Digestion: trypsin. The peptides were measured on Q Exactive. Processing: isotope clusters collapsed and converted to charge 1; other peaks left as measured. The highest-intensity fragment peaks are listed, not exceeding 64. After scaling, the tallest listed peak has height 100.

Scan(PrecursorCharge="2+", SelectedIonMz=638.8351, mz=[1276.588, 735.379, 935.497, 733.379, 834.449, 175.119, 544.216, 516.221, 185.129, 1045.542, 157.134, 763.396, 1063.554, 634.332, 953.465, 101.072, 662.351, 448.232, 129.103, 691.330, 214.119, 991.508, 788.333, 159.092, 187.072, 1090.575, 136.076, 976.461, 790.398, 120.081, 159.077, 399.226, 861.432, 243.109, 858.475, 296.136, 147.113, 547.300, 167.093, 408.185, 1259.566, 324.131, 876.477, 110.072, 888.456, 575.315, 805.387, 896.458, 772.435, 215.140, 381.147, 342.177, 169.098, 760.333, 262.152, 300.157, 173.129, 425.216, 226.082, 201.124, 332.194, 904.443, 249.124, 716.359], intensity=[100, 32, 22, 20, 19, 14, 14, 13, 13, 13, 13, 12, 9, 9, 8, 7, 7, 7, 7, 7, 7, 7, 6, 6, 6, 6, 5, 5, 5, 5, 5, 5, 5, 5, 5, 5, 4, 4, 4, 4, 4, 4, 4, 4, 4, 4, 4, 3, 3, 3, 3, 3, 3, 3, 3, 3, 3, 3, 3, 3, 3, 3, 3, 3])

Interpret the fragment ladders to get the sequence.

The 2+ precursor ion, m/z 638.8351, has neutral mass 1275.656 Da.

y ladder, starting at 19.018 for water plus a proton, read from the C-terminus:
y1 175.119: +156.101 = R
y2 262.152: +87.033 = S
y3 448.232: +186.080 = W
y4 547.300: +99.068 = V
y5 634.332: +87.032 = S
y6 735.379: +101.047 = T
y7 834.449: +99.070 = V
y8 935.497: +101.048 = T
y9 1063.554: +128.057 = Q
From the last y ion to the whole peptide (MH+): 213.11 = a gap that fits G + R, or N + V (order open)

b-ion series, N-terminus onward, starting at 1.007 (a proton):
b2 214.119: +213.112 = a gap that fits G + R, or N + V (order open)
b3 342.177: +128.058 = Q

Putting the steps together: {213.112}QTVTSVWSR. This is not a full sequence.

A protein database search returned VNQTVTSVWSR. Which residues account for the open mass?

VN accounts for the 213.112 gap (calc. 213.111).
Calculated mass 1275.657 Da; observed 1275.656 Da.

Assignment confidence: 99%
Peak identities: 101.072 immonium Q | 159.092 immonium W | 175.119 y1 | 214.119 b2 | 262.152 y2 | 342.177 b3 | 425.216 b4-H2O | 448.232 y3 | 547.300 y4 | 634.332 y5 | 735.379 y6 | 834.449 y7 | 935.497 y8 | 1045.542 y9-H2O | 1063.554 y9